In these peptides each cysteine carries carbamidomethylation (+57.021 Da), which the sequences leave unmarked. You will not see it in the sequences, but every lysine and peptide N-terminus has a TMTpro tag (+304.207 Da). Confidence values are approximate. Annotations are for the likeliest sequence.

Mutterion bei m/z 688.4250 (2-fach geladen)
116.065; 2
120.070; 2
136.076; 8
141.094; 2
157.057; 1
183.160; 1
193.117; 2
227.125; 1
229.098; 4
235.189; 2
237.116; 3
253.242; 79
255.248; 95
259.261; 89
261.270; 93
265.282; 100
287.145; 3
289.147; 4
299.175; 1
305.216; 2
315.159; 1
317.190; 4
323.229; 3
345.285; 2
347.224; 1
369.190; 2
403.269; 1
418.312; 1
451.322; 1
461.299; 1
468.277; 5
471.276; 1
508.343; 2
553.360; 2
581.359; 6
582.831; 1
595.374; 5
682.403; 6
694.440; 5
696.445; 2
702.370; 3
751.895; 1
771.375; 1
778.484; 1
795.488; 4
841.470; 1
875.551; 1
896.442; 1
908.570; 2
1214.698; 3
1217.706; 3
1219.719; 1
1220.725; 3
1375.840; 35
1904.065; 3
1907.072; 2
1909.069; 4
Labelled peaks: y(1) +K = 451.322; y(2) +G = 508.343; y(3) +S = 595.374; y(4) +S = 682.403; y(5) +L = 795.488; y(6) +I = 908.570; b(1) +Y = 468.277; b(2) +I = 581.359; b(3) +L = 694.440; a(2) = 553.360; prec = 1375.840; Y immonium = 136.076; intact tag = 305.216
Peptide matches:
* YILSSGK: 0.90
Molecular formula: C51[13C]14H108N10[15N]4O17; Calculated monoisotopic mass: 1374.8368 Da; Cleavages seen: 6 of 6; Observed mass: 1374.835 Da; Stretches of unproven order: none

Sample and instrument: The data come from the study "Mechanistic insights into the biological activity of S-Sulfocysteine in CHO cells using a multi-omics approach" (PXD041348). Source species: Cricetulus griseus. Recorded for this sample: run type: fraction series; strain: CHO-K1 GS; material: cells; extract: tryptic peptides, high pH reversed-phase fraction; fraction: fraction 4. The protein sample was treated with trypsin for digestion. Spectra were acquired on timsTOF Pro.